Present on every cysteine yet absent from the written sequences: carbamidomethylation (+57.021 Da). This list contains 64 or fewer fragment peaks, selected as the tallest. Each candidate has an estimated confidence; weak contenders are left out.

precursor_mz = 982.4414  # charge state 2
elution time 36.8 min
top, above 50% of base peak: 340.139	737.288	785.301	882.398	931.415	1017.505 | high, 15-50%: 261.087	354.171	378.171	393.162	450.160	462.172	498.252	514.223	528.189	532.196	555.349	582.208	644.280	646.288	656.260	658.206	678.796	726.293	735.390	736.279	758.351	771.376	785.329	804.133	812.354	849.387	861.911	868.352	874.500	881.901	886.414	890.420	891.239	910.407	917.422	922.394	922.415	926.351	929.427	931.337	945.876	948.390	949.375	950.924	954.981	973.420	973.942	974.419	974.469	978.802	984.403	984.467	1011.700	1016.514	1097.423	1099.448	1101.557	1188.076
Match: MAHAMNEYPDSCAVLVR 90%
Molecular formula: C82H130N24O26S3
Intensity explained: 12%
Bonds covered: 4 of 16
Source protein: Methylthioribulose-1-phosphate dehydratase (APIP, Q96GX9)
Residues: 177-193
Protein's organism: Homo sapiens
Order not shown by the fragments: M1-H3, A4-N6, P9-R17
Peak annotations: 340.139: b3 | 656.260: b6 | 785.301: b7 | 931.337: b8-NH3 | 973.942: precursor-NH3++ | 1016.514: y9

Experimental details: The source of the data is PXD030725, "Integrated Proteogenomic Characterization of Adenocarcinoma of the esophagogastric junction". Source organism: Homo sapiens. Sample details: material: esophagogastric junction tissue. Proteolysis: trypsin. Acquisition instrument: autoflex.